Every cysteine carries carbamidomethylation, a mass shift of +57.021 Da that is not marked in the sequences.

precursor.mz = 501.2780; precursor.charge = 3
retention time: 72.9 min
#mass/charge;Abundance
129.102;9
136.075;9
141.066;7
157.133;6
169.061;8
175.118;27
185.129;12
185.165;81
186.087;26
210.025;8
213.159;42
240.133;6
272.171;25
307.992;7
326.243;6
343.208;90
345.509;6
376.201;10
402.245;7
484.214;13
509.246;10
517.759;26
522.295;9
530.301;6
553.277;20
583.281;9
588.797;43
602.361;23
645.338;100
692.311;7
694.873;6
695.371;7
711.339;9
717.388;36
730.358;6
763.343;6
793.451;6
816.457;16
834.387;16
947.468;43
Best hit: LVLAAPGEHRDPAR (99%)
Molecular formula: C65H108N22O19
Error: -2.6 ppm
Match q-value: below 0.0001
Measured neutral mass: 1500.812 Da
Stretches of unproven order: P6-E8, H9-D11, P12-A13
Labelled peaks: {"157.133": "internal LA-28", "175.118": "y1", "185.129": "internal LA", "185.165": "a2", "213.159": "b2", "240.133": "internal AAP", "326.243": "b3", "343.208": "y3", "376.201": "y6^2+", "509.246": "y9-17^2+", "517.759": "y9^2+", "553.277": "y10^2+", "588.797": "y11^2+", "645.338": "y12^2+", "692.311": "internal PGEHRD", "694.873": "y13^2+", "695.371": "y13^2+ isotope"}

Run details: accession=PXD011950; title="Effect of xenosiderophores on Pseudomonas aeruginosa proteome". Sampled organism(s): Pseudomonas aeruginosa PAO1. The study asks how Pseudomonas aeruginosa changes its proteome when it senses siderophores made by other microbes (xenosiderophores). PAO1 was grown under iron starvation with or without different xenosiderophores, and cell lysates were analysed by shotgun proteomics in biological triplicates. Conditions of this sample: strain: PAO1; material: cell lysate; medium: iron-starvation medium. Cleaved with trypsin. The spectra were recorded on Q Exactive.